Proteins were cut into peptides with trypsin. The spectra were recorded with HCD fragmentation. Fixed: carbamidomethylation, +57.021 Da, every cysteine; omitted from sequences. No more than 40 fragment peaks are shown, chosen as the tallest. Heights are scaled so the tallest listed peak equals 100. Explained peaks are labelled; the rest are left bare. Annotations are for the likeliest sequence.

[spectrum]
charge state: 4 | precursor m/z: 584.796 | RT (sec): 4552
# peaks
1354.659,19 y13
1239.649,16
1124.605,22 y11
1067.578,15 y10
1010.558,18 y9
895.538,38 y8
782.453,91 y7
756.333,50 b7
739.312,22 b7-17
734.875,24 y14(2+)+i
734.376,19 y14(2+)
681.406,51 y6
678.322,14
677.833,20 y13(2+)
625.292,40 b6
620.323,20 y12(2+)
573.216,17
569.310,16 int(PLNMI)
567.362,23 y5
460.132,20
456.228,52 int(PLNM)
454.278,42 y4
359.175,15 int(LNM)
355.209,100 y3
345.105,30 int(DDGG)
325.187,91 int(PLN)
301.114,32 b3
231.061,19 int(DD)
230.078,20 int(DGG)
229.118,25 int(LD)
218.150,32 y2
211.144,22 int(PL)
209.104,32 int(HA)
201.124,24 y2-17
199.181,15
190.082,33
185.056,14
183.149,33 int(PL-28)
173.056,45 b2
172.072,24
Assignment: DGQPLNMILDDGGDLTNLVHAK, 99%
Formula: C99H162N28O35S; Monoisotopic mass: 2335.1478 Da; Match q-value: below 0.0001; Order taken from the database: D1-G2, P4-N6, A21-K22